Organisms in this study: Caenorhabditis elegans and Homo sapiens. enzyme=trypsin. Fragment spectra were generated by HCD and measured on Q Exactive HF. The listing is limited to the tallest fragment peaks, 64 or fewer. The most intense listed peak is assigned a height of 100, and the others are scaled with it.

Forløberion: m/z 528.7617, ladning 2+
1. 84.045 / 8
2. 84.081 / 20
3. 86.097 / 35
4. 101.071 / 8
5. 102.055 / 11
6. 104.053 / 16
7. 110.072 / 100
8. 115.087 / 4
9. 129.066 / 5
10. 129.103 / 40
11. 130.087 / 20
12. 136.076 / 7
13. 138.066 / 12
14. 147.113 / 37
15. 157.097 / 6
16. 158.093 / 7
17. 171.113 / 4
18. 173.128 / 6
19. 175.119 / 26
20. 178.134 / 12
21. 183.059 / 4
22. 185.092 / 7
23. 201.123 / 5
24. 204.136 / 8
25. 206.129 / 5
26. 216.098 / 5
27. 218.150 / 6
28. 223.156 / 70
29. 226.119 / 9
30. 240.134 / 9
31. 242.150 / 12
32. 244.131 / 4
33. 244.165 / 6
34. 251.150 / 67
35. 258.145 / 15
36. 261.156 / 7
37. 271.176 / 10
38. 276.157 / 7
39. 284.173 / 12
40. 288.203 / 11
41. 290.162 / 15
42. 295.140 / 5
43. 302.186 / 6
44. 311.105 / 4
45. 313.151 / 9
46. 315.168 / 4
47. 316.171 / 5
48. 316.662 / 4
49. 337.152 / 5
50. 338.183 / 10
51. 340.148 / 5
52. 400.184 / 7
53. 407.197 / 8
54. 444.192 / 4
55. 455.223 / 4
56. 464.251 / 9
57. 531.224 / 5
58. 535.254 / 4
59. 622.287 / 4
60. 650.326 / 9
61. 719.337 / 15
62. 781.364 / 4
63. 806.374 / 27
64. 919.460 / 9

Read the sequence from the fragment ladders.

Precursor m/z = 528.7617, charge = 2+, neutral mass = 1055.509 Da.

Reading the y ions from the C-terminus, with water plus a proton (19.018) as the start:
y1 147.113: +128.095 = K
y2 276.157: +129.044 = E
y3 407.197: +131.040 = M
y4 535.254: +128.057 = Q
y5 622.287: +87.033 = S
y6 719.337: +97.050 = P
y7 806.374: +87.037 = S
y8 919.460: +113.086 = L/I
Delta (MH+ - last y): 137.06 = H

b ladder, read from the N-terminal end, beginning with a proton (1.007):
b2 251.150: +250.143 = maybe H + L/I; order not shown
b3 338.183: +87.033 = S
b ion 650.326: +312.143 = a gap, not read here
b ion 781.364: +131.038 = M
From the final b ion to the full peptide (MH+, water subtracted): 257.14 = maybe E + K, or R + T; order not shown

Match = HLSPSQMEK, mass (calc.) = 1055.507 Da. The mass differences alone cannot distinguish L from I.

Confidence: very high, 99%
Interpreted peaks:
m/z 84.05: E-H2O immonium
m/z 84.08: K-NH3 immonium
m/z 86.10: L/I immonium
m/z 101.07: Q immonium
m/z 102.06: E immonium
m/z 104.05: M immonium
m/z 110.07: H immonium
m/z 129.10: y1-H2O
m/z 130.09: y1-NH3
m/z 147.11: y1
m/z 157.10: int SP-CO
m/z 173.13: int LS-CO
m/z 185.09: int SP
m/z 201.12: int LS
m/z 216.10: int SQ
m/z 223.16: a2
m/z 251.15: b2
m/z 258.15: y2-H2O
m/z 276.16: y2
m/z 295.14: int PSQ-H2O
m/z 313.15: int PSQ
m/z 316.66: b6-H2O++
m/z 338.18: b3
m/z 400.18: int SPSQ
m/z 407.20: y3
m/z 444.19: int PSQM
m/z 535.25: y4
m/z 622.29: y5
m/z 650.33: b6
m/z 719.34: y6
m/z 781.36: b7
m/z 806.37: y7
m/z 919.46: y8